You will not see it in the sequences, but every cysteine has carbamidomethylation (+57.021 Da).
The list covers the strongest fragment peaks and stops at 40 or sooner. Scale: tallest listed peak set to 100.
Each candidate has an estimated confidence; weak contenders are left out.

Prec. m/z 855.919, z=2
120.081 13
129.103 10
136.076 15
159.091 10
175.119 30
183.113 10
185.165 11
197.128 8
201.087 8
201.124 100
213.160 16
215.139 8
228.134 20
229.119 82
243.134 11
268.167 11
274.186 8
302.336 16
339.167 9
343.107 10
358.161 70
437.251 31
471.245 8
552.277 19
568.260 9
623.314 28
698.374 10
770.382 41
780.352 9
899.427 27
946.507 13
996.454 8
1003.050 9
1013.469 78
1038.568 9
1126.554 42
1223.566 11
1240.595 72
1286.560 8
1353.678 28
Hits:
1. DLELNLNEFADYVR (almost certain)
Modifications: none
Elemental formula: C76H115N19O26
Monoisotopic mass: 1709.8261 Da
Bonds covered: 12 of 13
Organism: Giardia duodenalis
Precursor neutral mass: 1709.823 Da
Annotated peaks: a2 (201.124) | b2 (229.119) | y8 (1013.469) | y10 (1240.595) | b3 (358.161) | y9 (1126.554) | y6 (770.382) | y3 (437.251) | y1 (175.119) | y5 (623.314) | y11 (1353.678) | y7 (899.427) | internal-LN (228.134) | y4 (552.277) | immonium Y (136.076) | immonium F (120.081) | internal-LE (243.134) | y10-NH3 (1223.566) | b6 (698.374) | b5-NH3 (568.260) | internal-LE-CO (215.139) | b4 (471.245) | y2 (274.186)

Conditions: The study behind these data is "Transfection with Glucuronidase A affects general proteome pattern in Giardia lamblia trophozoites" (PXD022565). Biological source: Giardia duodenalis assemblage B. The proteins underwent trypsin digestion. Spectra were acquired by HCD fragmentation; the instrument was Q Exactive HF.